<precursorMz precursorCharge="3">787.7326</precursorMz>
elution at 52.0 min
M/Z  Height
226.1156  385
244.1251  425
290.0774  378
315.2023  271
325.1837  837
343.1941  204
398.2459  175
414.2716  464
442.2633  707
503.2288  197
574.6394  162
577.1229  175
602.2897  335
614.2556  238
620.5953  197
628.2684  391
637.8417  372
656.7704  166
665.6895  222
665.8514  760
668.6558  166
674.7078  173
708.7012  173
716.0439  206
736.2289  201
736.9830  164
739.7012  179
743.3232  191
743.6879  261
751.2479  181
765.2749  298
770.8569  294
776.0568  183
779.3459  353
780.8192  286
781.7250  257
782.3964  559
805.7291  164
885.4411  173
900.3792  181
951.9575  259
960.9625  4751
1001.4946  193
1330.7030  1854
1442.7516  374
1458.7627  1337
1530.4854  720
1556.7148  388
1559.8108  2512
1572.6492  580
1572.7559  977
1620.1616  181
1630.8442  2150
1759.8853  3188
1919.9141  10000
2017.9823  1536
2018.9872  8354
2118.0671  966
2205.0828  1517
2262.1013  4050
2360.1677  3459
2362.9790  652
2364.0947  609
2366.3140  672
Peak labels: y12+ (1330.7030), y12++ (665.8514), y13+ +Q (1458.7627), y14+ +T (1559.8108), y15+ +A (1630.8442), y16+ +E (1759.8853), y17+ +C[+57.0215] (1919.9141), y18+ +V (2018.9872), y19+ +V (2118.0671), y20+ +S (2205.0828), y21+ +G (2262.1013), b3+ +VGS (244.1251), b4+ +V (343.1941), b5+ +V (442.2633), b6+ +C[+57.0215] (602.2897), y17-NH3++ (951.9575), y18-NH3++ (1001.4946), b3-H2O+ (226.1156), b4-H2O+ (325.1837), a4+ (315.2023), a5+ (414.2716), parent-H2O+++ (781.7250), internal C[+57.0215]E (290.0774)
Proposed peptide: VGSVVC[+57.0215]EATQGSQSPLSETLRR [90%]
Formula: C96H165N31O36S
Theoretical neutral mass: 2360.1754 Da
Mass error: +0.2 ppm

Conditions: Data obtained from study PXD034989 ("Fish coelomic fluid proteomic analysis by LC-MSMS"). Digestion of the proteins employed trypsin. Analysis was carried out on timsTOF Pro.